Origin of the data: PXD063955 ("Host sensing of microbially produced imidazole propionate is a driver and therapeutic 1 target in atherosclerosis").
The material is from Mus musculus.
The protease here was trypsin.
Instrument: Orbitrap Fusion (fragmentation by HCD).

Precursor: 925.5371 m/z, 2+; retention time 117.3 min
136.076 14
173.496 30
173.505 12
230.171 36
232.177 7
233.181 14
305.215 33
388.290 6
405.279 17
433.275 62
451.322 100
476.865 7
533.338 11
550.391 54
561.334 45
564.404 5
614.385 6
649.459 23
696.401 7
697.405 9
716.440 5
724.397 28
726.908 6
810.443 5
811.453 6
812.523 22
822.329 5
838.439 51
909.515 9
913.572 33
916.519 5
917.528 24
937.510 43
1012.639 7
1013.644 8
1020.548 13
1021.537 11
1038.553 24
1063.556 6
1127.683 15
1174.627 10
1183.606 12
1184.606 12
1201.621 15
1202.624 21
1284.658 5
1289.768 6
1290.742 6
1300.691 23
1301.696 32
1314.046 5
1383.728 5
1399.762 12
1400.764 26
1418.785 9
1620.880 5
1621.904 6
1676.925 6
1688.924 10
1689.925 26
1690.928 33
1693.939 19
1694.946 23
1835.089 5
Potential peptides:
1. [TMTpro]-QQYNVTYVVK[TMTpro]: 99%
Monoisotopic mass: 1849.0595 Da | Mass error: +0.1 ppm | Explained intensity: 65% | Bonds covered: 9 of 9 | Organism: Mus musculus | Observed mass: 1849.060 Da
Fragment matches:
136.076 14 imm. Y
173.496 30 unknown
173.505 12 unknown
230.171 36 unknown
232.177 7 unknown
233.181 14 unknown
305.215 33 tag ion
388.290 6 unknown
405.279 17 a1
433.275 62 b1
451.322 100 y1
476.865 7 unknown
533.338 11 a2
550.391 54 y2
561.334 45 b2
564.404 5 unknown
614.385 6 unknown
649.459 23 y3
696.401 7 a3
697.405 9 unknown
716.440 5 unknown
724.397 28 b3
726.908 6 unknown
810.443 5 a4
811.453 6 unknown
812.523 22 y4
822.329 5 unknown
838.439 51 b4
909.515 9 a5
913.572 33 y5
916.519 5 unknown
917.528 24 unknown
937.510 43 b5
1012.639 7 y6
1013.644 8 y6 M+1
1020.548 13 b6-H2O
1021.537 11 b6-NH3
1038.553 24 b6
1063.556 6 unknown
1127.683 15 unknown
1174.627 10 unknown
1183.606 12 b7-H2O
1184.606 12 b7-NH3
1201.621 15 b7
1202.624 21 b7 M+1
1284.658 5 unknown
1289.768 6 unknown
1290.742 6 unknown
1300.691 23 b8
1301.696 32 b8 M+1
1314.046 5 unknown
1383.728 5 unknown
1399.762 12 b9
1400.764 26 unknown
1418.785 9 unknown
1620.880 5 unknown
1621.904 6 unknown
1676.925 6 unknown
1688.924 10 unknown
1689.925 26 unknown
1690.928 33 unknown
1693.939 19 unknown
1694.946 23 unknown
1835.089 5 unknown